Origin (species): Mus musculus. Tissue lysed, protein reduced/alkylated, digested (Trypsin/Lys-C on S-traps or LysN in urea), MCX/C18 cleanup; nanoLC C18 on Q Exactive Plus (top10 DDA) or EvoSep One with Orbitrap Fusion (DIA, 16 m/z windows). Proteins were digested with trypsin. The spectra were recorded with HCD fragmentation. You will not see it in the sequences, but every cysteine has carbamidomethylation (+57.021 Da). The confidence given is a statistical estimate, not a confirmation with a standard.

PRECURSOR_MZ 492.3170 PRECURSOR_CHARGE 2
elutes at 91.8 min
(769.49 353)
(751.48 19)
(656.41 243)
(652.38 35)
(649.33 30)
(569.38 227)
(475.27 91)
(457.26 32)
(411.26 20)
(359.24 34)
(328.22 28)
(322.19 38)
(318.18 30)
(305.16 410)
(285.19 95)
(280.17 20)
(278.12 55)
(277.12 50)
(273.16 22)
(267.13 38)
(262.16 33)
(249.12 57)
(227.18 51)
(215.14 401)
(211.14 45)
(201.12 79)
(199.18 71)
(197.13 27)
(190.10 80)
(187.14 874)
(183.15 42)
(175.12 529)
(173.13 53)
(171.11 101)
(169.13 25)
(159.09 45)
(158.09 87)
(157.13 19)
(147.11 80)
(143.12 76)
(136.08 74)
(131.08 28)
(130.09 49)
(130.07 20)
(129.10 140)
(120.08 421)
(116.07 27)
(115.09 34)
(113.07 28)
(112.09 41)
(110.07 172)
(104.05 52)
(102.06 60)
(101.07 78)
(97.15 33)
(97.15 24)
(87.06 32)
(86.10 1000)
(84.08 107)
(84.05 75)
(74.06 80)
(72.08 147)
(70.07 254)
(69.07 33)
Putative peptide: TLLSPLLAR
Posterior probability: 0.99
Other contenders: n/a
PTMs: none
Formula: C45H82N12O12
Calculated mass: 982.6175 Da
Precursor mass error: +2.0 ppm
Explained intensity: 61%
Bond coverage: 5 of 8
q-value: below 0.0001
Species: Mus musculus
Order taken from the database: T1-L2, P5-L6, L7-A8
Fragment assignments:
mz,ion
86.10,imm. L/I
187.14,a2
175.12,y1
215.14,b2
769.49,y7
70.07,imm. P
656.41,y6
569.38,y5
285.19,y5++
158.09,y1-NH3
74.06,a1
201.12,int(LS)
199.18,int(LL-CO)
173.13,int(LS-CO)
227.18,int(LL)
211.14,int(PL)
183.15,int(PL-CO)
112.09,imm. R-NH3
359.24,y3
328.22,b3
197.13,b2-H2O
411.26,int(LLSP)
751.48,y7-H2O